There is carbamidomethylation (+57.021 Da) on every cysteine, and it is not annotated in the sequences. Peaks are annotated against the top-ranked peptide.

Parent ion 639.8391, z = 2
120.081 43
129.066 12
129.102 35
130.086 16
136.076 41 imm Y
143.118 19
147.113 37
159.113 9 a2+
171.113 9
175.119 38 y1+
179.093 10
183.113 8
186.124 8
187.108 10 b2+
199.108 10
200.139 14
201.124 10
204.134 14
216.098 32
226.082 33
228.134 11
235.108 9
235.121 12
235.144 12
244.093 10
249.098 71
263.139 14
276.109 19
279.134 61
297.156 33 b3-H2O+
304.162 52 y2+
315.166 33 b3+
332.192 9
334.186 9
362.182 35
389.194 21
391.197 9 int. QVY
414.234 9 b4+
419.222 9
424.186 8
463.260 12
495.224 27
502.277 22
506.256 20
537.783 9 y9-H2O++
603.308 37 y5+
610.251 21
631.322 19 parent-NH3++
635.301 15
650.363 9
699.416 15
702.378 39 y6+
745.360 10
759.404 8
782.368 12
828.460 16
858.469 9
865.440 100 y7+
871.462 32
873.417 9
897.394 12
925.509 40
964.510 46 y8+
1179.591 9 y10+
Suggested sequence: VSQVYVAIDER
Conf.: firm
Elemental formula: C56H91N15O19 | Calculated mass: 1277.6616 Da | Precursor mass error: +1.6 ppm | Share of listed intensity explained: 35% | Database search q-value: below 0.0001 | Protein match: 1-phosphatidylinositol 3-phosphate 5-kinase (PIKFYVE, Q9Y2I7) | Protein positions: 1420-1430 | Observed mass: 1277.664 Da | Residues whose order the peaks leave open: A7-D9

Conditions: Sample origin: Homo sapiens. Sample conditions: strain: MOLM-14; material: cells; genotype: NRAS G12C; extract: multiplexed kinase inhibitor bead enrichment. enzyme=trypsin. Acquisition: HCD on Q Exactive HF.